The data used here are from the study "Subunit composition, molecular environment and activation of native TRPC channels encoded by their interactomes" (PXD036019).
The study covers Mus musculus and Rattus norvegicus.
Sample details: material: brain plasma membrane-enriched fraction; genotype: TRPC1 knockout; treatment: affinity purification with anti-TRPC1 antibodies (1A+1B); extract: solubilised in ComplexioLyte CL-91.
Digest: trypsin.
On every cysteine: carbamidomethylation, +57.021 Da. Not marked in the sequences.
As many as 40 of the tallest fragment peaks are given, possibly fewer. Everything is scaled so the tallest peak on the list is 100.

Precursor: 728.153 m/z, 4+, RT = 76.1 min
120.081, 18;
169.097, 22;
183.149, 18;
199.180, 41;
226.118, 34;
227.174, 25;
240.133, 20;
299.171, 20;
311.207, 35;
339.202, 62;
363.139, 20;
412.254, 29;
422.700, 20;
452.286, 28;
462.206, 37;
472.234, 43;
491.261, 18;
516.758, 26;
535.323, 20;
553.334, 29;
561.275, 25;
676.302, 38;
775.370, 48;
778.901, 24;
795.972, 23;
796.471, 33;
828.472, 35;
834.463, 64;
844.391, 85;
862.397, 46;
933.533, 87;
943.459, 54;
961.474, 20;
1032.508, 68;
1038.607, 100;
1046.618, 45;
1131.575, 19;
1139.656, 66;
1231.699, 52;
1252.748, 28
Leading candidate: [Gln->pyro-Glu]-QNHVVDVSVAVSTPAGLITPIVFNAHIK (prob. 99%)
Modified residues: cyclisation to pyroglutamate on the N-terminus
Chemical formula: C133H213N35O38
Theoretical neutral mass: 2908.5811 Da
Bond coverage: 15 of 27
Residues the ladder does not order: N2-H3, S12-T13, P14-L17, P20-I21, V22-K28
Peaks accounted for:
imm. F: 120.081
internal PA: 169.097
internal LI-CO: 199.180
internal PAG: 226.118
internal LI: 227.174
internal PAGL: 339.202
b3: 363.139
b8-H2O++: 422.700
internal PAGLI: 452.286
b4: 462.206
b9-H2O++: 472.234
b10++: 516.758
internal PAGLIT: 553.334
b5: 561.275
b6: 676.302
b7: 775.370
y15++: 795.972
y15++ isotope: 796.471
y7: 828.472
b8-H2O: 844.391
b8: 862.397
y27+++: 933.533
b9-H2O: 943.459
b9: 961.474
b10: 1032.508
y9: 1038.607
b11: 1131.575
y10: 1139.656
y11: 1252.748